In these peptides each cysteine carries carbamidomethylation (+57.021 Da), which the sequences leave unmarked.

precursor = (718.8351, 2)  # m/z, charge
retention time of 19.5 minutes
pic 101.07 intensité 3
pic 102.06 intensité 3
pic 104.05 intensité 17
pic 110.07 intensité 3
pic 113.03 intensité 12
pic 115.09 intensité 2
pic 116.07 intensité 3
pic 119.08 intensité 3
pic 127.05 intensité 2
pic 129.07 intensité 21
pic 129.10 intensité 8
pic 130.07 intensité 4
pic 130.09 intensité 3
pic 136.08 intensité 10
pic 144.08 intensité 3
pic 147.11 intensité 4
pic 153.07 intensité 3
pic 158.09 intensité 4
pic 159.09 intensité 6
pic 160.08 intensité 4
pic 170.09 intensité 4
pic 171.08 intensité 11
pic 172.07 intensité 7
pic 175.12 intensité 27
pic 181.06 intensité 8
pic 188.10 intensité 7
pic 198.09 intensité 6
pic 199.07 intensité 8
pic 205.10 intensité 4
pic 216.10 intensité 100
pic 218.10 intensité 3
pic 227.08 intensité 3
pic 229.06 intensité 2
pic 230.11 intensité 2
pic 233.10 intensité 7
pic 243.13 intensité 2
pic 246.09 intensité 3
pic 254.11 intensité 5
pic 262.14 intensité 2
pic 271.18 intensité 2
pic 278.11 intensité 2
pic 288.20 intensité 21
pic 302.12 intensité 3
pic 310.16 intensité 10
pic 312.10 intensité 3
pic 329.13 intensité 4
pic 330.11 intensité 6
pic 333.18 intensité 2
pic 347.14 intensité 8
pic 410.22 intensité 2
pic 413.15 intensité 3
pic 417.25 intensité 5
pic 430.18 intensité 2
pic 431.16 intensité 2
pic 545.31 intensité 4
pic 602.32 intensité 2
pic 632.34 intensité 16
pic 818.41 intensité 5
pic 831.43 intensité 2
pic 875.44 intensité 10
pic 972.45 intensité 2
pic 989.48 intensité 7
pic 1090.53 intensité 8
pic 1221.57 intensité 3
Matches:
1) TNMTNGWSQEIR, high
Elemental formula: C59H93N19O21S; Calculated mass: 1435.6514 Da; Precursor error: +2.9 ppm; Explained intensity: 68%; Bonds covered: 10 of 11
Fragment ions:
* 175.12 = y1 +R
* 288.20 = y2 +I
* 417.25 = y3 +E
* 545.31 = y4 +Q
* 632.34 = y5 +S
* 818.41 = y6 +W
* 875.44 = y7 +G
* 989.48 = y8 +N
* 1090.53 = y9 +T
* 1221.57 = y10 +M
* 216.10 = b2 +TN
* 347.14 = b3 +M
* 158.09 = y1-NH3
* 271.18 = y2-NH3
* 972.45 = y8-NH3
* 198.09 = b2-H2O
* 199.07 = b2-NH3
* 329.13 = b3-H2O
* 330.11 = b3-NH3
* 430.18 = b4-H2O
* 431.16 = b4-NH3
* 188.10 = a2
* 144.08 = internal-NG-CO
* 172.07 = internal-NG
* 205.10 = internal-MT-CO
* 218.10 = internal-NM-CO
* 233.10 = internal-MT
* 243.13 = internal-EI
* 246.09 = internal-NM
* 101.07 = immonium Q
* 102.06 = immonium E
* 104.05 = immonium M
* 159.09 = immonium W

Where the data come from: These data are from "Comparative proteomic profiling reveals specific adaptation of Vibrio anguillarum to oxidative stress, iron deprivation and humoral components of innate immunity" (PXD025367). The material is from Vibrio anguillarum. Digestion: trypsin. MS2 spectra: HCD, acquired on Q Exactive.